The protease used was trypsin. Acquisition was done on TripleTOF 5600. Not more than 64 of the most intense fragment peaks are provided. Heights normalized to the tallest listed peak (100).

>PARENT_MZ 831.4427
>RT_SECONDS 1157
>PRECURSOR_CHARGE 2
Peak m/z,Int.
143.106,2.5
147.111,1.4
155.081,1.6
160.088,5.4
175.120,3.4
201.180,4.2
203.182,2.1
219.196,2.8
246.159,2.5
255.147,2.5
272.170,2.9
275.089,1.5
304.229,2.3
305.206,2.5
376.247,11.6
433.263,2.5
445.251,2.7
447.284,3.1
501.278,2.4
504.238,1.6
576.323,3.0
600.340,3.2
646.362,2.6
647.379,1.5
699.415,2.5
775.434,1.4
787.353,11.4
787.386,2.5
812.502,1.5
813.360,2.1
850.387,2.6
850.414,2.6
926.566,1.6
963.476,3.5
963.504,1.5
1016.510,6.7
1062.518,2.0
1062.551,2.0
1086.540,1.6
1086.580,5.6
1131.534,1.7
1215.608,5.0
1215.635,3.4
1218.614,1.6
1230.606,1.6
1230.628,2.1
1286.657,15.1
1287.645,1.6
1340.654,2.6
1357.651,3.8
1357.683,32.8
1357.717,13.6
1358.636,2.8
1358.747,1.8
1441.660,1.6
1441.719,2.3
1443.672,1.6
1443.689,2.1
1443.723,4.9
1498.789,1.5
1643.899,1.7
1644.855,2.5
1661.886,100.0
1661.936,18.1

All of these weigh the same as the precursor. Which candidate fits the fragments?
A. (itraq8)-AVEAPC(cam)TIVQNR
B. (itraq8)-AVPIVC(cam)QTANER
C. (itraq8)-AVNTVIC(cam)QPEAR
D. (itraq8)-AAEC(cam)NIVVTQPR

The answer is D. How many b and y ions match? 3 for A, 4 for B, 4 for C and 15 for D.

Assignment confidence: very high, 99%
Fragment matches:
175.120,y1
255.147,y2-NH3
272.170,y2
376.247,b1
447.284,b2
501.278,y4
576.323,b3
600.340,y5
699.415,y6
812.502,y7
850.414,b5
963.476,b6
1062.551,b7
1086.580,y9
1215.608,y10
1286.657,y11
1661.886,precursor